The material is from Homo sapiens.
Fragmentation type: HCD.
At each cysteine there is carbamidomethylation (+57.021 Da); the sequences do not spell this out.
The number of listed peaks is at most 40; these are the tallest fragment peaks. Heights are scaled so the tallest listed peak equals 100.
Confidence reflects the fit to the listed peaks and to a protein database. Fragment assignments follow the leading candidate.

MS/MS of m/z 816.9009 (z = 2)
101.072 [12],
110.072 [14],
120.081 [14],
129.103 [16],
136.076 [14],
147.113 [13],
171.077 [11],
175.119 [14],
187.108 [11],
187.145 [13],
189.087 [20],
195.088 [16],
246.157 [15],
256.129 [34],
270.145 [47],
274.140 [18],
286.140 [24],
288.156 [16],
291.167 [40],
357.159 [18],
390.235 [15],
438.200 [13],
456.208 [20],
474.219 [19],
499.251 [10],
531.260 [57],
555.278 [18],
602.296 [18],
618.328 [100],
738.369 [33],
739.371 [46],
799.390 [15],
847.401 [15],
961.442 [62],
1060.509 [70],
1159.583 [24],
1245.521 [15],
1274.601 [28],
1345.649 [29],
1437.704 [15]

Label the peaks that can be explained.
147.113 (y1); 291.167 (y3); 390.235 (y4); 618.328 (y6); 847.401 (y8); 961.442 (y9); 1060.509 (y10); 1159.583 (y11); 1274.601 (y12); 1345.649 (y13); 189.087 (b2); 288.156 (b3); 474.219 (b5); 129.103 (y1-H2O); 274.140 (y3-NH3); 171.077 (b2-H2O); 270.145 (b3-H2O); 456.208 (b5-H2O); 555.278 (b6-H2O); 187.108 (int SV); 286.140 (int VAD)

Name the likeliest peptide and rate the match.
TSVADVVNNDPMVGSK (0.99)